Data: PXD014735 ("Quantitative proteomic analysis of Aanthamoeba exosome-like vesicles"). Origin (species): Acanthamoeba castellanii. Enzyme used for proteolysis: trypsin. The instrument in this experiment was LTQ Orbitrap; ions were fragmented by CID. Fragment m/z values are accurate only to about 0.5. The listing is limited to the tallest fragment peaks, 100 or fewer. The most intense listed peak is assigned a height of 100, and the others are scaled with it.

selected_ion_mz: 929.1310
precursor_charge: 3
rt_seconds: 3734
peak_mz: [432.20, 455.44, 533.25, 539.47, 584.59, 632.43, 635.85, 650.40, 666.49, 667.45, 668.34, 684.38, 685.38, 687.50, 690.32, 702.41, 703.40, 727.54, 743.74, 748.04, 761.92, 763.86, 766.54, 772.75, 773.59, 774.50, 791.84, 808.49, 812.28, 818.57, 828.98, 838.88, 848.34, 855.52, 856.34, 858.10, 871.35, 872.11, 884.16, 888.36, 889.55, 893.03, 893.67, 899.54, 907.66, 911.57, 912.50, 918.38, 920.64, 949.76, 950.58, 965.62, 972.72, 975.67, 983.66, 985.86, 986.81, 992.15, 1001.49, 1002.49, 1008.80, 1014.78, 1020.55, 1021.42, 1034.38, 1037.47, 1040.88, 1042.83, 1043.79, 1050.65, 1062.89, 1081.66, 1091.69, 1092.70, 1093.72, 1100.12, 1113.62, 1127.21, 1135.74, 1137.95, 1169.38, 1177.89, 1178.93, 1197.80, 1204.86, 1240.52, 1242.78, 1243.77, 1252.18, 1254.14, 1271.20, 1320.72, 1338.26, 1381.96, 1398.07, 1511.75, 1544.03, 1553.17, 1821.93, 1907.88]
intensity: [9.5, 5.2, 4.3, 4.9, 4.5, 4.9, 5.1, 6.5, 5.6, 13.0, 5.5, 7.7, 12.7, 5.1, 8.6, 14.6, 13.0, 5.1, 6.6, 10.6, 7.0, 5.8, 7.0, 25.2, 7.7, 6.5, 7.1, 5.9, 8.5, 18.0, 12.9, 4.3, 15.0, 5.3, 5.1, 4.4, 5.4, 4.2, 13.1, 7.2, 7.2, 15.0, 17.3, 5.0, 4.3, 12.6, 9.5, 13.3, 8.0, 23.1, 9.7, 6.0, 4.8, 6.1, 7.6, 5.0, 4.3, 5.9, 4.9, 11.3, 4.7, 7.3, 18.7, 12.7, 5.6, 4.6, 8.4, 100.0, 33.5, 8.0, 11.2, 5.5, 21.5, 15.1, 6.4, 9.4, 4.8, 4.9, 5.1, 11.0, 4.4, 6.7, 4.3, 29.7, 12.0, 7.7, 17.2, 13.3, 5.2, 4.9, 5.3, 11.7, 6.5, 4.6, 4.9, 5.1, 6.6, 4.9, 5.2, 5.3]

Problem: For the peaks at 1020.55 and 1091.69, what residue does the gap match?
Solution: A gap of 71.14 fits alanine (A), residue mass 71.04.

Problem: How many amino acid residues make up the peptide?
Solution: Residue count: 27.

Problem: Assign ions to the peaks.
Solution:
y4	432.20
y6	632.43
b7-H2O	684.38
b7-NH3 or y7-H2O	685.38
b7	702.41
y16 2+	772.75
y8	818.57
y17 2+	828.98
b16 2+	848.34
y18 2+	893.03
y19 2+ or y9	949.76
b9-H2O	983.66
b9	1001.49
y10-H2O	1002.49
y10	1020.55
y10 13C	1021.42
y20 2+	1042.83
y11	1091.69
y11 13C	1092.70
b22 2+	1127.21
b23 2+	1177.89
y12	1204.86
b11	1242.78
b11 13C	1243.77
y16	1544.03

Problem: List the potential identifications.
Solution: SNDGQTVWLQLGPQGIAAMDAVTGEVK
Certainty: 99%

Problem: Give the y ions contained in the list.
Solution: y4, y6, y8, y10, y11, y12, y16, y17, y18 and y20.